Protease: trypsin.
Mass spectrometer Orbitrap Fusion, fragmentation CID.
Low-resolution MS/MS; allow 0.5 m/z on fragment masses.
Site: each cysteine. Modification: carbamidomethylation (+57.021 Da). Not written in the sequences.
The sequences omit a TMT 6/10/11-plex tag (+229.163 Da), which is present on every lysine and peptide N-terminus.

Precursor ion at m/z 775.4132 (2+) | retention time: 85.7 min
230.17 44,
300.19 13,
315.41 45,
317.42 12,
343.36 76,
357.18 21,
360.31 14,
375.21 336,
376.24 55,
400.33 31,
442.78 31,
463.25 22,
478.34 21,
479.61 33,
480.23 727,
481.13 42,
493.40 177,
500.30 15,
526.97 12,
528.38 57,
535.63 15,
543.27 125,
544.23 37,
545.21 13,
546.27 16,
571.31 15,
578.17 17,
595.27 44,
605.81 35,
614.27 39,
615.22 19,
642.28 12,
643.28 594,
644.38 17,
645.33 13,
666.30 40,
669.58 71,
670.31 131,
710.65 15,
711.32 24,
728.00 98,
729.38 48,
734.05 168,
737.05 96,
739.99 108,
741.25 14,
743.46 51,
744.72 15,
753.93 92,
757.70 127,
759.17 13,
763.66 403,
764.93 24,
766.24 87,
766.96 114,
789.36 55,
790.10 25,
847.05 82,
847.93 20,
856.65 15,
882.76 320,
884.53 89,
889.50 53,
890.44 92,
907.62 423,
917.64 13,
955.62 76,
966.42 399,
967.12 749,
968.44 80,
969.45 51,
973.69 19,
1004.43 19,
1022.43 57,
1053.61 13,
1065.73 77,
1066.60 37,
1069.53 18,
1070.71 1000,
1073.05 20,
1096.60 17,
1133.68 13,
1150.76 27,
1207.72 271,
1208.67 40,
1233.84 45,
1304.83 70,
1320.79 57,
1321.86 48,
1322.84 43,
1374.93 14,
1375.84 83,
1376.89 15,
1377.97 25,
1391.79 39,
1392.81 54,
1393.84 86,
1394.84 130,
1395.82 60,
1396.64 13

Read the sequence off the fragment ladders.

Charge 2+ and m/z 775.4132 put the neutral mass of the precursor at 1548.812 Da.

y ladder as read from the C-terminus, with water plus a proton (19.018) as the base:
y? 480.23: +461.21 = an unassigned stretch
y? 595.27: +115.04 = D
y? 666.30: +71.03 = A
y? 907.62: +241.32 = a gap, perhaps L/I + Q
y? 1022.43: +114.81 = D
y? 1150.76: +128.33 = Q
y? 1207.72: +56.96 = G
Spacing between the final y ion and MH+: 342.10 = L/I with the terminal +229.16

b series, reading in from the N-terminus, initial value a proton (1.007):
b1 343.36: +342.35 = L/I with the terminal +229.16
b2 400.33: +56.97 = G
b3 528.38: +128.05 = Q
b4 643.28: +114.90 = D
b6 884.53: +241.25 = a gap, perhaps L/I + Q
b7 955.62: +71.09 = A
b8 1070.71: +115.09 = D
b9 1233.84: +163.13 = Y
b10 1304.83: +70.99 = A
b11 1375.84: +71.01 = A
Between the last b ion and the whole peptide (MH+ - H2O): 155.97 = R

These singly charged ions give only part of the sequence: LGQD<241.25>ADYAAR. Any L could be I.

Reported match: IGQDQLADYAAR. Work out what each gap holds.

241.25: QL, 241.143 by calculation
Total: 1548.810 Da calculated, 1548.812 Da from the precursor.

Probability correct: 99%
What each peak is: y4 = 480.23, y5 = 595.27, y6 = 666.30, y8 = 907.62, y9 = 1022.43, y10 = 1150.76, y11 = 1207.72, b1 = 343.36, b2 = 400.33, b3 = 528.38, b4 = 643.28, b6 = 884.53, b7 = 955.62, b8 = 1070.71, b9 = 1233.84, b10 = 1304.83, b11 = 1375.84, y4-NH3 = 463.25, y8-H2O = 889.50, y8-NH3 = 890.44, a1 = 315.41, a5 = 743.46, prec-H2O^2 = 766.24, y4 iso1 = 481.13, b4 iso1 = 644.38, y11 iso1 = 1208.67, b11 iso1 = 1376.89